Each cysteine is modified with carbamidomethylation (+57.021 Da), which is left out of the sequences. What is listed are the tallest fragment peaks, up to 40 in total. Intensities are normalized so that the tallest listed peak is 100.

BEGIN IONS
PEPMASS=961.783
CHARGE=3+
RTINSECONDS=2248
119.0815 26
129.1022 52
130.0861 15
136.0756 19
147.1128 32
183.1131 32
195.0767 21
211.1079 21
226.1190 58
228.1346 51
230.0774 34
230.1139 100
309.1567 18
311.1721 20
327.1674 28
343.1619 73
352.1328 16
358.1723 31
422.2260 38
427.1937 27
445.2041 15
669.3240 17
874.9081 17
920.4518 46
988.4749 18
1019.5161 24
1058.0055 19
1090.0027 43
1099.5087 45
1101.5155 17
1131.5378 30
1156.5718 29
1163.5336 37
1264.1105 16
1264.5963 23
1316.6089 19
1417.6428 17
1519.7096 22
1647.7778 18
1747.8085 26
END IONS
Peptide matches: {"TQQSIFGM[Oxidation]VQTQTTCHVCGGEGTVIK": 0.90}
Theoretical neutral mass: 2882.3361 Da
Matched intensity: 46%
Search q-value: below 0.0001
Species: Prevotella intermedia
Observed mass: 2882.327 Da
Residues the ladder does not order: T1-Q2, G7-Q10, T11-T14, C18-I25
Ions assigned: 129.10: y(1)-H2O, 130.09: y(1)-NH3, 147.11: y(1), 230.11: b(2), 352.13: internal FGM[Oxidation], 358.17: b(3), 427.19: b(4)-H2O, 445.20: b(4), 920.45: y(9), 1019.52: y(10), 1058.01: y(20)-CH4SO^2+, 1090.00: y(20)^2+, 1131.54: y(21)-CH4SO^2+, 1156.57: y(11), 1163.53: y(21)^2+, 1316.61: y(12), 1747.81: y(16)

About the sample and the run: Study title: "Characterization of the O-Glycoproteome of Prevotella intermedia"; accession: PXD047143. The biological source of the sample is Prevotella intermedia ATCC 25611 = DSM 20706. Cells lysed and fractionated; SDS-PAGE into 12 gel segments, in-gel trypsin digestion; Dionex UHPLC with Orbitrap Fusion Lumos, FAIMS, HCD/CID/ETD/EThcD. Conditions of this sample: strain: ATCC 25611. Digestion protease: trypsin. The peptides were measured on Orbitrap Fusion Lumos.